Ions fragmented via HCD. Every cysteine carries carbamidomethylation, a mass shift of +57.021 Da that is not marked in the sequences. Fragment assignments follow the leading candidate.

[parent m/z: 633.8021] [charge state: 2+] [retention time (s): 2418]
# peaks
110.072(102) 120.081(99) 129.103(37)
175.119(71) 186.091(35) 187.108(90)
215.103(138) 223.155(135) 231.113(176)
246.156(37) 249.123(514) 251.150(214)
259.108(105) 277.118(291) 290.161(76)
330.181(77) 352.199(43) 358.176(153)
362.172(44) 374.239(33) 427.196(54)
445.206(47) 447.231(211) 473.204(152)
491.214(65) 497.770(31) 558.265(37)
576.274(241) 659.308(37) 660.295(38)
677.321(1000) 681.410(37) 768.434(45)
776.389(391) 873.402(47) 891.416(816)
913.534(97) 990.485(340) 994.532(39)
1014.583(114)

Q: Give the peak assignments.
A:
y1 +R: 175.119
y2 +A: 246.156
y4 +SN: 447.231
y5 +E: 576.274
y6 +T: 677.321
y7 +V: 776.389
y8 +D: 891.416
y9 +V: 990.485
b2 +EF: 277.118
b4 +VD: 491.214
y5-H2O: 558.265
y6-H2O: 659.308
y6-NH3: 660.295
y8-H2O: 873.402
b2-H2O: 259.108
b3-H2O: 358.176
b4-H2O: 473.204
a2: 249.123
internal VD-CO: 187.108
internal VD: 215.103
internal FVD: 362.172
imm F: 120.081

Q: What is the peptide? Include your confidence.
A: EFVDVTESNAR [99%]

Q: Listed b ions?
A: b2 and b4.

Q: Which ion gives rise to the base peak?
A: m/z 677.321 is identified as y6, representing the last 6 residues (TESNAR), charge 1+.

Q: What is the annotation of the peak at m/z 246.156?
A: The signal at m/z 246.156 is annotated y2: the last 2 residues (AR), charge 1+.

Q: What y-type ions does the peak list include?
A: y1, y2, y4, y5, y6, y7, y8 and y9.